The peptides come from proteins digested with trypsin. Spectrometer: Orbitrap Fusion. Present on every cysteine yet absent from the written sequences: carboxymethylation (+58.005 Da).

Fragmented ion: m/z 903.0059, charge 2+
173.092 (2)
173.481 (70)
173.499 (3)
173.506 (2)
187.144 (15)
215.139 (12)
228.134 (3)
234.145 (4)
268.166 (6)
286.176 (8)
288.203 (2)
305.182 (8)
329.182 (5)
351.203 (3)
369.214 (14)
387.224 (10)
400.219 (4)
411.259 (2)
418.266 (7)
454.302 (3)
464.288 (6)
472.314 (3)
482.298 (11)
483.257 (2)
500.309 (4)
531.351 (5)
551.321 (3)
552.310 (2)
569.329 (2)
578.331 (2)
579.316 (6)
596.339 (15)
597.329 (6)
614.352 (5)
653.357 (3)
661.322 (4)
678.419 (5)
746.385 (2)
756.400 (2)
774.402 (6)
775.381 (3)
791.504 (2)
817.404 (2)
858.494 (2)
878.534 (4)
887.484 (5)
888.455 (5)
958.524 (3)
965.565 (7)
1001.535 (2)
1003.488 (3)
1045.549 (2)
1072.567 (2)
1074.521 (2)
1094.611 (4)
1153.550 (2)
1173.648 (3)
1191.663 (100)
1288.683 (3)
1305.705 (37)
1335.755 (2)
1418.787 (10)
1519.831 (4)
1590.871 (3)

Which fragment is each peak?
mz,ion
234.145,y2 +SK
305.182,y3 +A
418.266,y4 +I
531.351,y5 +I
678.419,y6 +F
791.504,y7 +L
878.534,y8 +S
965.565,y9 +S
1094.611,y10 +E
1191.663,y11 +P
596.339,y11++
1305.705,y12 +N
653.357,y12++
1418.787,y13 +L
1519.831,y14 +T
1590.871,y15 +A
215.139,b2 +TL
286.176,b3 +A
387.224,b4 +T
500.309,b5 +L
614.352,b6 +N
1173.648,y11-H2O
1288.683,y12-NH3
268.166,b3-H2O
369.214,b4-H2O
482.298,b5-H2O
597.329,b6-NH3
187.144,a2
472.314,a5
173.092,internal AT
228.134,internal LN
329.182,internal TLN
400.219,internal ATLN
661.322,internal PESSLF

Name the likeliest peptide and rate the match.
TLATLNPESSLFIIASK [near certain]

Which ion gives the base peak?
The peak at m/z 1191.663 comes from y11, that is, the last 11 residues (PESSLFIIASK), charge 1+.

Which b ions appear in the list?
b2, b3, b4, b5 and b6.

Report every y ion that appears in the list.
y2, y3, y4, y5, y6, y7, y8, y9, y10, y11, y12, y13, y14 and y15.